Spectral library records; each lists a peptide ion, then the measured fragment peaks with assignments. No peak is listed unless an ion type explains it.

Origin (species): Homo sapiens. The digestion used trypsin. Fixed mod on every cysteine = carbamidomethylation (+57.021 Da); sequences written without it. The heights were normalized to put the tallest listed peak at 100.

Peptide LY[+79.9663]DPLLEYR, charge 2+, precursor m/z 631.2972
  472.15 / 100 (b3)
  790.45 / 54 (y6)
  905.49 / 38 (y7)
  622.29 / 36 (prec-H2O++)
  338.18 / 34 (y2)
  693.38 / 34 (y5)
  580.30 / 25 (y4)
  795.37 / 21 (b6)
How sure: confident